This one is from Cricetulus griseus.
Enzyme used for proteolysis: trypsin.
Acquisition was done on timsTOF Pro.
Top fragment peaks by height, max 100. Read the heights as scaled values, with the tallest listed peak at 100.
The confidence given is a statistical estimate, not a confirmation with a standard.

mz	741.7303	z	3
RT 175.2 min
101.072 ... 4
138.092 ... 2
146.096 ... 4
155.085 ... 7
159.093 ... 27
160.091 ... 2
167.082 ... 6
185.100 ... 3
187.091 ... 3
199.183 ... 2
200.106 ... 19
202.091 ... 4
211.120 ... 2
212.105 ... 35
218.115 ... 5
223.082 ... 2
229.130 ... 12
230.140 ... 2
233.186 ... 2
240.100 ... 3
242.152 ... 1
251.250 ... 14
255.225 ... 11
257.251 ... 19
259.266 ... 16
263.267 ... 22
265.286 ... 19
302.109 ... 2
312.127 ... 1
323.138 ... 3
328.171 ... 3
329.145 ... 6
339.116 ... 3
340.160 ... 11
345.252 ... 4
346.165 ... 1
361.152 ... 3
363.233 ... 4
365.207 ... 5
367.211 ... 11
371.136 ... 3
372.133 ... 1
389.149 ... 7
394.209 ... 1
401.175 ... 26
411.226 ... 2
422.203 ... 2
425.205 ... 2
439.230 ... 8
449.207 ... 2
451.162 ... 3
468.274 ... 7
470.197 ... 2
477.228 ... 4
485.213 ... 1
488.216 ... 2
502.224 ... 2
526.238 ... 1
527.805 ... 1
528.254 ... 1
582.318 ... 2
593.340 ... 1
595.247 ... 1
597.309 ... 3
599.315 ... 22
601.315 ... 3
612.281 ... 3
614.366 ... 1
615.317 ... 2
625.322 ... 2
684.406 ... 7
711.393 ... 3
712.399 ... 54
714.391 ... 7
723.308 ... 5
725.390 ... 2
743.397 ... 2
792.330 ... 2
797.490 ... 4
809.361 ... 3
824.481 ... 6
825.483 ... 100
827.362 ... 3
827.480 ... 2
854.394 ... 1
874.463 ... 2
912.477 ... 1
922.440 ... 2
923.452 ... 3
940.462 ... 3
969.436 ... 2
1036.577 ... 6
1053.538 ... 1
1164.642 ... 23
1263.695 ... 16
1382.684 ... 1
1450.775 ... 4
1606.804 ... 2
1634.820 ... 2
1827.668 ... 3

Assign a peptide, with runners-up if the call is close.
{"(+304.21)-YMLLPNQVWDSIIQQA": "very high, 99%"}

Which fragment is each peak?
101.072 imm Q
159.093 imm W
218.115 y2
329.145 y3-NH3
340.160 int(PNQ)
439.230 int(PNQV)
468.274 b1
502.224 int(WDSI)
528.254 int(NQVW)
599.315 b2
684.406 a3
712.399 b3
797.490 a4
825.483 b4
1036.577 b6
1164.642 b7
1263.695 b8
1634.820 b11-NH3

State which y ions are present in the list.
y2.

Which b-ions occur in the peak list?
b1, b2, b3, b4, b6, b7 and b8.

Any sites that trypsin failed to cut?
No missed sites.

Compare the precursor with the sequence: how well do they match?
By calculation the m/z is 741.7316, which means an error of -1.8 ppm.